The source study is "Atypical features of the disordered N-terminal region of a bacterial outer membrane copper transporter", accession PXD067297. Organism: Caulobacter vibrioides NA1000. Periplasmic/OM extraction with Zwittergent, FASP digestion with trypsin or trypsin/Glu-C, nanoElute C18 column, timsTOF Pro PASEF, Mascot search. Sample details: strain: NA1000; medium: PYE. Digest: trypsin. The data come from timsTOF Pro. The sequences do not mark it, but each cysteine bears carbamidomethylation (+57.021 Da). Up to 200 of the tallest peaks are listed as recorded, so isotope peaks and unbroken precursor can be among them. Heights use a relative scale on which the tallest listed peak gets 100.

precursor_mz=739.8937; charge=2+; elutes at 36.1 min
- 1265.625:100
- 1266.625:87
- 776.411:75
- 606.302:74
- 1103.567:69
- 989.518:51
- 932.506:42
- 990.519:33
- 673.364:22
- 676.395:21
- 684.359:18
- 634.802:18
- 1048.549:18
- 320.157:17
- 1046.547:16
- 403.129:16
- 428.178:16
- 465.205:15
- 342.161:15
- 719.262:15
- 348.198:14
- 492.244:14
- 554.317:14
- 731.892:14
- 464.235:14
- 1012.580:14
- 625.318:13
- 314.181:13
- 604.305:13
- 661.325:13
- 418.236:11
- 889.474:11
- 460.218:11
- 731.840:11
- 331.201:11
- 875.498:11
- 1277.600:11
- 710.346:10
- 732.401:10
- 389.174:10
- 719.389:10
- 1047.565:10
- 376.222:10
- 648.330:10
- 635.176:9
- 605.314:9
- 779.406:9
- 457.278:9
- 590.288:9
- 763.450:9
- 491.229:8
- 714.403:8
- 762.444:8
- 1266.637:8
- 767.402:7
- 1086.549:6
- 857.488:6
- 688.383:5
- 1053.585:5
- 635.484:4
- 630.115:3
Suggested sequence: LVYGGGGVGLMGATAR
Certainty: firm
PTMs: none
Chemical formula: C64H107N19O19S
Intensity explained: 37%
Bonds covered: 9 of 15
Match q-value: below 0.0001
Precursor neutral mass: 1477.773 Da
Explained peaks:
| m/z | ion |
|---|---|
| 376.22 | b3 |
| 418.24 | y4 |
| 604.31 | b7 |
| 605.31 | b7 iso1 |
| 606.30 | y6 |
| 719.39 | y7 |
| 776.41 | y8 |
| 932.51 | y10 |
| 989.52 | y11 |
| 990.52 | y11 iso1 |
| 1046.55 | y12 |
| 1086.55 | y13-NH3 |
| 1103.57 | y13 |